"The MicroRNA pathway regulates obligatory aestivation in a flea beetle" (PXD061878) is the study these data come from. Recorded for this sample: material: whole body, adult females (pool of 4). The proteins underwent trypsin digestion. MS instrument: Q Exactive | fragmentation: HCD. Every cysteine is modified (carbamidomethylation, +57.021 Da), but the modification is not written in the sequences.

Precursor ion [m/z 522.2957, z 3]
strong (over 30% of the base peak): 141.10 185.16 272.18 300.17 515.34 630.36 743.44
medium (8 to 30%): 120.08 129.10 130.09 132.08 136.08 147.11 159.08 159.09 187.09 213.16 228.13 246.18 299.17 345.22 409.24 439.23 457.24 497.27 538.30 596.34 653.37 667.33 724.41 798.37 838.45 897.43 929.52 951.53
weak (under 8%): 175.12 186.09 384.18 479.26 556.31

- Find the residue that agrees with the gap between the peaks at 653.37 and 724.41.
  The peaks are 71.04 apart, matching alanine (A) with residue mass 71.04.

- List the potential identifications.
  VLGGTSVLNAMLYVK (prob. 99%)

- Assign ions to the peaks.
  129.10 (y1-H2O), 130.09 (y1-NH3), 136.08 (immonium Y), 147.11 (y1), 185.16 (a2), 213.16 (b2), 228.13 (int LGG), 246.18 (y2), 299.17 (int LNA), 409.24 (y3), 497.27 (b6-H2O), 596.34 (b7-H2O), 653.37 (y5), 724.41 (y6), 838.45 (y7), 951.53 (y8)
Likely co-fragmented peptide: LWLDGIIGR [z=2] - 175.12 (y1), 300.17 (b2), 345.22 (y3), 630.36 (y6), 743.44 (y7), 929.52 (y8)